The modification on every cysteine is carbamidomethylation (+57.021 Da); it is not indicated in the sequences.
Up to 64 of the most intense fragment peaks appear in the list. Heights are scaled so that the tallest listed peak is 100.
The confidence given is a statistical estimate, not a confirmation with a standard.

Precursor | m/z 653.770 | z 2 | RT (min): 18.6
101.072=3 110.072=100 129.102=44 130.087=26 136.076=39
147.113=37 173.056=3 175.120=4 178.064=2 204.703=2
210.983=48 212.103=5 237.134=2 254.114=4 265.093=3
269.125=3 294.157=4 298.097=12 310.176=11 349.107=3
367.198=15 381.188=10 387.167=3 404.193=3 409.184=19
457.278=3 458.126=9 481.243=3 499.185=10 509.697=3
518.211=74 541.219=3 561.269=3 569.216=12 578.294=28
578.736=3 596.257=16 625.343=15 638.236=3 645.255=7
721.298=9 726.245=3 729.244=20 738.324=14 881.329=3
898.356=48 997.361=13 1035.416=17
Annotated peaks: 147.113: y1 +K; 310.176: y2 +Y; 367.198: y3 +G; 481.243: y4 +N; 578.294: y5 +P; 738.324: y6 +C; 898.356: y7 +C; 1035.416: y8 +H; 518.211: y8²⁺; 596.257: y10²⁺ +GV; 173.056: b2 +DG; 409.184: b4 +VH; 569.216: b5 +C; 729.244: b6 +C; 997.361: b9 +PNG; 499.185: b9²⁺; 129.102: y1-H2O; 130.087: y1-NH3; 561.269: y5-NH3; 721.298: y6-NH3; 881.329: y7-NH3; 509.697: y8-NH3²⁺; 254.114: b3-H2O; 381.188: a4; 541.219: a5; 645.255: precursor-NH3²⁺; 212.103: internal-PN; 237.134: internal-VH; 269.125: internal-PNG; 294.157: internal-GVH; 298.097: internal-HC; 458.126: internal-HCC; 110.072: H immonium; 136.076: Y immonium
Top candidate: DGVHCCPNGYK, 99%
Elemental formula: C53H79N17O18S2; Explained intensity: 87%; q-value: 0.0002; Measured neutral mass: 1305.525 Da; Order not shown by the fragments: none

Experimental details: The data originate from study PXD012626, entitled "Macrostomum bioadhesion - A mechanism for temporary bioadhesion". Taxon: Macrostomum lignano. Conditions of this sample: strain: DV1; material: tail tissue; extract: deglycosylated. Enzyme: trypsin. Instrument: Q Exactive, HCD.